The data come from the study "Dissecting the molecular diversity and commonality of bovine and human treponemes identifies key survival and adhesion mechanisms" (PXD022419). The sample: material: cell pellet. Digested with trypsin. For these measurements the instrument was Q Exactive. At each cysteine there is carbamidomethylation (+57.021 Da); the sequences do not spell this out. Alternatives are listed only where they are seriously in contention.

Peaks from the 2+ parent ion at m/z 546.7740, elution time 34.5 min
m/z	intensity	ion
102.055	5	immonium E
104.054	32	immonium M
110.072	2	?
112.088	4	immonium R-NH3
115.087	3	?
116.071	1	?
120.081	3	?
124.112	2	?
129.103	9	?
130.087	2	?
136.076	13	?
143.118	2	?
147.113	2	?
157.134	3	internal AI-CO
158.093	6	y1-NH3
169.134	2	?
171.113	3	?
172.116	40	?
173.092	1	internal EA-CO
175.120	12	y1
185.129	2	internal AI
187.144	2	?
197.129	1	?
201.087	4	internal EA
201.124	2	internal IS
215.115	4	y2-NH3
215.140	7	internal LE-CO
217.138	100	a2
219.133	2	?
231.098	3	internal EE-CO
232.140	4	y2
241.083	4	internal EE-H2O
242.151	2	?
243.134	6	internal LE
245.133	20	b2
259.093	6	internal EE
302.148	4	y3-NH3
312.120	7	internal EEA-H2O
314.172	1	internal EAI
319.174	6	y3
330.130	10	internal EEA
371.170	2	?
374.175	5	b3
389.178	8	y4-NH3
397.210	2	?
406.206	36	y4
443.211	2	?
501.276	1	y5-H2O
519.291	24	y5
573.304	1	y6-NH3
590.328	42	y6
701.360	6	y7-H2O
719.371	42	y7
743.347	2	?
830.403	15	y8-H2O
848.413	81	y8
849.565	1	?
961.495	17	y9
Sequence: MLEEAISSGR, probability 0.99
Mass error: +4.9 ppm
Matched intensity: 84%
Backbone bonds with an ion: 9 of 9
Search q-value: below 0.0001
From protein: thymidine phosphorylase (FUT82_12420, A0AAE6IV10)
Residues the ladder does not order: none